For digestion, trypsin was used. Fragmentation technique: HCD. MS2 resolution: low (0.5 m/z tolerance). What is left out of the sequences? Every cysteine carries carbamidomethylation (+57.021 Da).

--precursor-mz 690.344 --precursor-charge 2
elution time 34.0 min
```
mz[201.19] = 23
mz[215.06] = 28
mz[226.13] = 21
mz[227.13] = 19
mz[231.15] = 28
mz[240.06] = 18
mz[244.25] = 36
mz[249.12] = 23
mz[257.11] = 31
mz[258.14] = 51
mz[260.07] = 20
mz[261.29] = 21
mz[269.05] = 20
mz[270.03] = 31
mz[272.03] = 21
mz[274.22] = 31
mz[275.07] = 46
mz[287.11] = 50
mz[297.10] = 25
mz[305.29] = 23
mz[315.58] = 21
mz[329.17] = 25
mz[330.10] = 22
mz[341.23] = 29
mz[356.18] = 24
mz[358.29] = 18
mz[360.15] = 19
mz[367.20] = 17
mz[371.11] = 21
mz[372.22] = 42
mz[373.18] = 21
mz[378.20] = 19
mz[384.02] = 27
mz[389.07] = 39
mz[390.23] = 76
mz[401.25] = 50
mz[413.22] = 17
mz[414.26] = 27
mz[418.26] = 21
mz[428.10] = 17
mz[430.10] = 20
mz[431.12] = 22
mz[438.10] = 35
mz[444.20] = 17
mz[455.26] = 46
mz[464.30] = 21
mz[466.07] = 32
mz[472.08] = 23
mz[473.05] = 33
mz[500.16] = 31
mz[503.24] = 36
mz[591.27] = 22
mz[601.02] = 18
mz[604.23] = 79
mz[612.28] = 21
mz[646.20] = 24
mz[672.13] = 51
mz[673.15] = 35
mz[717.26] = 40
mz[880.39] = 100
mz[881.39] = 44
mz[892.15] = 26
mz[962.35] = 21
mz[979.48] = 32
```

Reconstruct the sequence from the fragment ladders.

Precursor m/z = 690.344, charge = 2+, neutral mass = 1378.673 Da.

y series, read from the C-terminus, starting from water plus a proton (19.018):
y2 275.07: +256.05 = tentatively K/Q + K/Q
y3 390.23: +115.16 = D
y4 503.24: +113.01 = L/I
y5 604.23: +100.99 = T
y6 717.26: +113.03 = L/I
y7 880.39: +163.13 = Y
y8 979.48: +99.09 = V
From the last y ion up to MH+: 400.20 = a stretch that the mass alone does not identify

b series, N-terminal residue first, counted from a proton (1.007):
b(n) 287.11: +286.10 = a stretch that the mass alone does not identify
b(n) 401.25: +114.14 = N
b(n) 500.16: +98.91 = V

Putting the steps together: {286.10}NVYLTLD{256.05}. This is not a full sequence. Mass does not tell L from I, so L stands for either.

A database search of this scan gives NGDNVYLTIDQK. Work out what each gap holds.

Gap 286.10 -> NGD (286.091)
Gap 256.05 -> QK (256.154)
Total: 1378.673 Da calculated, 1378.673 Da from the precursor.

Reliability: 0.99
Peak identities: y_2 = 275.07 | y_3 = 390.23 | y_4 = 503.24 | y_5 = 604.23 | y_6 = 717.26 | y_7 = 880.39 | y_8 = 979.48 | b_3 = 287.11 | b_4 = 401.25 | b_5 = 500.16 | y_2-H2O = 257.11 | b_3-H2O = 269.05 | b_3-NH3 = 270.03 | b_4-NH3 = 384.02 | b_6-NH3 = 646.20 | a_5 = 472.08 | y_7 isotope = 881.39